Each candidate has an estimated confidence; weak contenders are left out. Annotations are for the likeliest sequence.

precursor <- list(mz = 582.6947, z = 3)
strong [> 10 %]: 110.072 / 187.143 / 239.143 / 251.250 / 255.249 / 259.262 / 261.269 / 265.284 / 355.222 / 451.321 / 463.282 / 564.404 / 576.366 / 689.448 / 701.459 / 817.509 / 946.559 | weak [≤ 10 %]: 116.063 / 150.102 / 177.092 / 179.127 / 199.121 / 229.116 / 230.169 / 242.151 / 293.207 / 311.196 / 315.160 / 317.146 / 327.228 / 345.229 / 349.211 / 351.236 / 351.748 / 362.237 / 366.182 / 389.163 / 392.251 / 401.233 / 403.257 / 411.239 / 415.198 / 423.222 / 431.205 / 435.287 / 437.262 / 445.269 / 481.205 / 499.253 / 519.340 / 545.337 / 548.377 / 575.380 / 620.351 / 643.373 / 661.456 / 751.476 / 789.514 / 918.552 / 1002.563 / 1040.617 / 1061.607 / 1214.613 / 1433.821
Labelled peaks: 451.321 -> y1, 564.404 -> y2, 701.459 -> y3, 351.236 -> y3 2+, 362.237 -> b1, 463.282 -> b2, 576.366 -> b3, 689.448 -> b4, 817.509 -> b5, 946.559 -> b6, 392.251 -> y4-NH3 2+, 1040.617 -> y6-NH3, 445.269 -> b2-H2O, 435.287 -> a2, 548.377 -> a3, 661.456 -> a4, 789.514 -> a5, 918.552 -> a6, 110.072 -> Imm-H
Peptide candidates:
* (tmtpro)-GTILQEVHLK(tmtpro) | 99%
Cleavages seen: 9 of 9
Measured neutral mass: 1745.062 Da

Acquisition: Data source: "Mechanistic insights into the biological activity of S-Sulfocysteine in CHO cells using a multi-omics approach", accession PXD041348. Sample: Cricetulus griseus. The study examines how S-sulfocysteine, a cysteine derivative used in feeds, is taken up and metabolized by antibody-producing CHO-K1 GS cells during a fed-batch process. Cells fed cysteine or S-sulfocysteine were sampled over culture days for metabolomics and TMT-based proteomics. These runs are high-pH fractions of one TMT-multiplexed day-10 proteome sample. The sample: run type: fraction series; strain: CHO-K1 GS; material: cells; extract: tryptic peptides, high pH reversed-phase fraction; fraction: fraction 3. Protease: trypsin. The instrument in this experiment was timsTOF Pro.